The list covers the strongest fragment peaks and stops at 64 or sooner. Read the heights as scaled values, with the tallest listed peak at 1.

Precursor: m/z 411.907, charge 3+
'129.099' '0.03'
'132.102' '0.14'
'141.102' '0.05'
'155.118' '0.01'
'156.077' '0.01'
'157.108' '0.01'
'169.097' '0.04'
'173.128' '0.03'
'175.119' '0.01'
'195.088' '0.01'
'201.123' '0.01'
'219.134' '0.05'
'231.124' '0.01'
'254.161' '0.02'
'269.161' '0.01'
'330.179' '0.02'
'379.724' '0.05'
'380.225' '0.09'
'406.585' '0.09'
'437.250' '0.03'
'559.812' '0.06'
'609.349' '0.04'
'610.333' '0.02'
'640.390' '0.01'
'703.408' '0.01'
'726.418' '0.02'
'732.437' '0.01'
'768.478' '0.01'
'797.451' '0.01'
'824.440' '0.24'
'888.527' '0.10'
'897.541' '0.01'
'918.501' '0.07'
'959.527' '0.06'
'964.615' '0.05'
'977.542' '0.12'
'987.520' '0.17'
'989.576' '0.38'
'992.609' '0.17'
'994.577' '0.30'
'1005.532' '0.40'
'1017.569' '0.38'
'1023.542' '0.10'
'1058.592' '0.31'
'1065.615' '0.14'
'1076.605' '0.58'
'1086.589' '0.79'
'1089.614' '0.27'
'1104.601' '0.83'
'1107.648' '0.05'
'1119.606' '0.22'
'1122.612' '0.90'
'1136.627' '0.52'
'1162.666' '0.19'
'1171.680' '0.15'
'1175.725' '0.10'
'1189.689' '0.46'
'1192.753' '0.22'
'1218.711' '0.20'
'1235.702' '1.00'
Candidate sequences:
#1 APAPEKSRKHL, probability 90%
Chemical formula: C54H92N18O15
Calculated mass: 1232.6990 Da
Share of listed intensity explained: 9%
Bonds covered: 7 of 10
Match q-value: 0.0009
Source protein: Proton-coupled folate transporter (SLC46A1, Q96NT5)
Residues: 257-267
Taxon: Homo sapiens
Neutral mass: 1232.699 Da
Order not fixed by the main ion series: P4-E5, S7-K9
Explained peaks: 994.577: y8, 1162.666: y10, 1065.615: y9, 132.102: y1, 380.225: y3-17, 141.102: a2, 169.097: b2, 269.161: y2, 768.478: y6, 640.390: y5

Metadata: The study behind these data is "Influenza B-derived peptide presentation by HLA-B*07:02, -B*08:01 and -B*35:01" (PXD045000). Source organism: Homo sapiens. Cryomilled cell lysis, HLA-I immunoaffinity purification with W6/32, acid elution, RP-HPLC fractionation pooled into 9 pools, iRT peptides spiked; DDA LC-MS/MS on Q Exactive Plus. Sample details: strain: C1R.B*07:02; material: B-lymphoblastoid cells; genotype: transfected with HLA-B*07:02; treatment: uninfected; extract: HLA class I peptides immunopurified with W6/32 antibody; fraction: pool 6. These are peptides measured without any protease digest.